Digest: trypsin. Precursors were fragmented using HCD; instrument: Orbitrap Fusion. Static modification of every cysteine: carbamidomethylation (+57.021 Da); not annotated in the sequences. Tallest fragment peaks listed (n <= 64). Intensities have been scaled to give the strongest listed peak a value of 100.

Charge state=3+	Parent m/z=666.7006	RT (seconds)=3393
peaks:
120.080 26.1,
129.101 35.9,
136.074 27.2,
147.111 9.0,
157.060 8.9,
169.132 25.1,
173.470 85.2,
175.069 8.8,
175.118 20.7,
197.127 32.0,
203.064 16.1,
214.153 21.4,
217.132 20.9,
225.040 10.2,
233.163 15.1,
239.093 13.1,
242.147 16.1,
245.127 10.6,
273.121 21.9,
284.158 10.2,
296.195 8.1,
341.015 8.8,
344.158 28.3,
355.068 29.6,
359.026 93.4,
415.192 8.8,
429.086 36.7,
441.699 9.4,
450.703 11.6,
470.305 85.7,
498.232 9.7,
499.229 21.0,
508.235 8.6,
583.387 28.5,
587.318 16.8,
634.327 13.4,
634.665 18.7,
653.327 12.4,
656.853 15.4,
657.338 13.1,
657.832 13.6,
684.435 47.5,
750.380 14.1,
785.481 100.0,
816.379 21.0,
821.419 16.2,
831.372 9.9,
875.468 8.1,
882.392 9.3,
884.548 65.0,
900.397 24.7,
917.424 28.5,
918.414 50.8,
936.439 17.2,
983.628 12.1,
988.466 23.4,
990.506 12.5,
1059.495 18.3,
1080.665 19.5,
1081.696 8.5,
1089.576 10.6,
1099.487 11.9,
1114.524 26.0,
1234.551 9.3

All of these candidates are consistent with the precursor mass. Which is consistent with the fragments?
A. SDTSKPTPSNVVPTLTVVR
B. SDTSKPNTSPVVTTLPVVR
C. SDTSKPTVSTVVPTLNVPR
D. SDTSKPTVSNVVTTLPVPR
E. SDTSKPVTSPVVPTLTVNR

Final answer: B, SDTSKPNTSPVVTTLPVVR.

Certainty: almost certain
Peak annotations:
175.07 a_2
175.12 y_1
203.06 b_2
284.16 int SPV
296.20 int PVV
450.70 b_9-H2O^2+
470.31 y_4
499.23 b_10-H2O^2+
508.24 b_10^2+
583.39 y_5
657.83 b_13^2+
684.44 y_6
785.48 y_7
831.37 b_8
884.55 y_8
900.40 b_9-H2O
918.41 b_9
983.63 y_9
1080.67 y_10
1114.52 b_11